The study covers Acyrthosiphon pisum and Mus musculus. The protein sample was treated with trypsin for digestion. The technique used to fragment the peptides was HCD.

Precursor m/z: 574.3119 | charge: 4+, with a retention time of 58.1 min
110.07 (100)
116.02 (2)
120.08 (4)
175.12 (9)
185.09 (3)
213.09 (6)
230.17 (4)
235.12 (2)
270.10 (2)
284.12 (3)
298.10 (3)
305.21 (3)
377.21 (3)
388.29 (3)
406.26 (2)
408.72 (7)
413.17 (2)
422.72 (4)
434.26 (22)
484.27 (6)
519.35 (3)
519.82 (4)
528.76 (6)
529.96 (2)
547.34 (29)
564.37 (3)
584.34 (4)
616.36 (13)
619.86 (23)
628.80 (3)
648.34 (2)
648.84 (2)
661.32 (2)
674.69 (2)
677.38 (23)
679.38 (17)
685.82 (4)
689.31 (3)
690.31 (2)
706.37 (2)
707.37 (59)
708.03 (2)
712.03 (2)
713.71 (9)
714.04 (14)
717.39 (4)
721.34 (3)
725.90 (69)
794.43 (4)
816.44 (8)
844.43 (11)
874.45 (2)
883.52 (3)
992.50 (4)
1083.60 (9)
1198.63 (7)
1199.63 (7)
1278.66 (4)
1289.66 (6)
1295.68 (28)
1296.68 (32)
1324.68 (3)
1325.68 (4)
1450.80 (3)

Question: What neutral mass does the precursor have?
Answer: Evaluating 4 × (m/z − 1.00728) gives 2293.218 Da.

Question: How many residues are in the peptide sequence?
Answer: Residues: 14.

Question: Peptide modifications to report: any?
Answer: Yes, report a TMTpro tag on the N-terminus, carbamidomethylation on C3 and a TMTpro tag on K12.

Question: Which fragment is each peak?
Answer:
| m/z | ion |
|---|---|
| 175.12 | y1 |
| 519.82 | y6++ |
| 584.34 | y7++ |
| 619.86 | y8++ |
| 677.38 | y9++ |
| 1450.80 | y10 |
| 725.90 | y10++ |
| 484.27 | y10+++ |
| 794.43 | y11++ |
| 529.96 | y11+++ |
| 874.45 | y12++ |
| 434.26 | b1 |
| 547.34 | b2 |
| 707.37 | b3 |
| 844.43 | b4 |
| 422.72 | b4++ |
| 528.76 | b6++ |
| 628.80 | b8++ |
| 685.82 | b9++ |
| 721.34 | b10++ |
| 717.39 | y10-NH3++ |
| 406.26 | a1 |
| 519.35 | a2 |
| 679.38 | a3 |
| 816.44 | a4 |
| 185.09 | internal PD-CO |
| 213.09 | internal PD |
| 235.12 | internal HP |
| 270.10 | internal C(cam)H-CO |
| 284.12 | internal PDA |
| 298.10 | internal C(cam)H |
| 413.17 | internal PDAE |
| 110.07 | immonium H |
| 120.08 | immonium F |
| 305.21 | whole tag |

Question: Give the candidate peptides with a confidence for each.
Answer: (tmtpro)-ELC(cam)HPDAENAFK(tmtpro)VR
How sure: confident
Alternatives: none

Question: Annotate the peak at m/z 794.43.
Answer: Peak at m/z 794.43, assigned y11++: the last 11 residues (HPDAENAFKVR), charge 2+.

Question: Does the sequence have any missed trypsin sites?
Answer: 1, C-terminal to K12.

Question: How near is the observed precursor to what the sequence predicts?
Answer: m/z (calc) = 574.3106; error = +2.2 ppm.